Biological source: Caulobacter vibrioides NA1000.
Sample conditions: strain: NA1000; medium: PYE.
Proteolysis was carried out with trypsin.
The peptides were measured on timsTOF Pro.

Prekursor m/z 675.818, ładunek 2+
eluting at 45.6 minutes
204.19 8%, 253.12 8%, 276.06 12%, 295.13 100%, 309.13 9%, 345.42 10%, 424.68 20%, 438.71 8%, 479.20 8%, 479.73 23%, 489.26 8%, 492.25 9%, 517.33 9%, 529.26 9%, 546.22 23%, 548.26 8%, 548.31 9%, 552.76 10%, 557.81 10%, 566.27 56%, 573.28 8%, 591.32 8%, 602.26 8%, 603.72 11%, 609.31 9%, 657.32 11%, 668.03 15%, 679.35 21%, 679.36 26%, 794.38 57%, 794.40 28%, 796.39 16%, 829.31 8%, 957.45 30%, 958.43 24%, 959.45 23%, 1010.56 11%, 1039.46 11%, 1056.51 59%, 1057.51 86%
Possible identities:
1. HGNTGVLDYVFE - 99%
Modified residues: none | Formula: C61H87N15O20 | Cleavages seen: 6 of 11 | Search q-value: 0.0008 | Source protein: Protein tyrosine phosphatase CtpA (ctpA, A0A0H3C5L5) | Protein's organism: Caulobacter vibrioides | Termini: one end was not made by the enzyme | Stretches of unproven order: H1-N3, T4-V6, F11-E12
Annotation: 295.13 (y2), 1056.51 (b10), 794.38 (b8), 566.27 (b6), 957.45 (b9), 679.35 (b7), 309.13 (b3), 548.26 (b6-H2O)